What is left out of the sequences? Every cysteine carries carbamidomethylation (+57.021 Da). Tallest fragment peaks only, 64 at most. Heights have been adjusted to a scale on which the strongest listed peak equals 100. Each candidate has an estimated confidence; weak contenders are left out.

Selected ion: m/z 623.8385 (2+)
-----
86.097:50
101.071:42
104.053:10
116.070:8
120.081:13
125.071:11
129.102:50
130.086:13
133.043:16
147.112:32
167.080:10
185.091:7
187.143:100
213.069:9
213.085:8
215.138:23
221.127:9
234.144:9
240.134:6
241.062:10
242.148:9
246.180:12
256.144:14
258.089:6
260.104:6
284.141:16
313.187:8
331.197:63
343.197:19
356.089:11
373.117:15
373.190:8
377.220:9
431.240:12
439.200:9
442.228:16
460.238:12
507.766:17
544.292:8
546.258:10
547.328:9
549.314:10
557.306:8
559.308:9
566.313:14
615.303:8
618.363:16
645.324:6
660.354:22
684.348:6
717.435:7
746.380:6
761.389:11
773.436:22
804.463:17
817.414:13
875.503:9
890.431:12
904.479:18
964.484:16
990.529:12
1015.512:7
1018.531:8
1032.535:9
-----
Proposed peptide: TLQMLTVEPSK
Probability: 99%
PTMs: none
Calculated mass: 1245.6639 Da
Bonds covered: 9 of 10
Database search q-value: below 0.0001
Source protein: Vacuolar aminopeptidase 1 (APE1, P14904)
Location: 14-24
Organism: Saccharomyces cerevisiae
Stretches of unproven order: T1-L2
Ion assignments:
-----
86.097:50 = immonium L/I
101.071:42 = immonium Q
104.053:10 = immonium M
116.070:8 = ?
120.081:13 = ?
125.071:11 = ?
129.102:50 = y1-H2O
130.086:13 = y1-NH3
133.043:16 = ?
147.112:32 = y1
167.080:10 = internal PS-H2O
185.091:7 = internal PS
187.143:100 = a2
213.069:9 = ?
213.085:8 = ?
215.138:23 = b2
221.127:9 = ?
234.144:9 = y2
240.134:6 = ?
241.062:10 = ?
242.148:9 = internal LQ
246.180:12 = ?
256.144:14 = ?
258.089:6 = ?
260.104:6 = internal QM
284.141:16 = ?
313.187:8 = y3-H2O
331.197:63 = y3
343.197:19 = b3
356.089:11 = ?
373.117:15 = ?
373.190:8 = internal LQM
377.220:9 = ?
431.240:12 = ?
439.200:9 = ?
442.228:16 = y4-H2O
460.238:12 = y4
507.766:17 = y9-H2O^2+
544.292:8 = ?
546.258:10 = ?
547.328:9 = ?
549.314:10 = ?
557.306:8 = ?
559.308:9 = y5
566.313:14 = ?
615.303:8 = ?
618.363:16 = ?
645.324:6 = ?
660.354:22 = y6
684.348:6 = ?
717.435:7 = ?
746.380:6 = ?
761.389:11 = ?
773.436:22 = y7
804.463:17 = ?
817.414:13 = ?
875.503:9 = ?
890.431:12 = ?
904.479:18 = y8
964.484:16 = ?
990.529:12 = ?
1015.512:7 = y9-NH3
1018.531:8 = ?
1032.535:9 = y9
-----

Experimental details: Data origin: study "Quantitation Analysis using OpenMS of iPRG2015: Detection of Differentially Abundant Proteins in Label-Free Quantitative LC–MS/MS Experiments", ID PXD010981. The sample was prepared from Saccharomyces cerevisiae. Experimental condition: strain: S288c (ATCC 204508); material: tryptic digest of whole cells with spiked-in protein digests; spike-in mixture: sample 1. Proteins were subjected to digestion with trypsin. Setup: Q Exactive, HCD.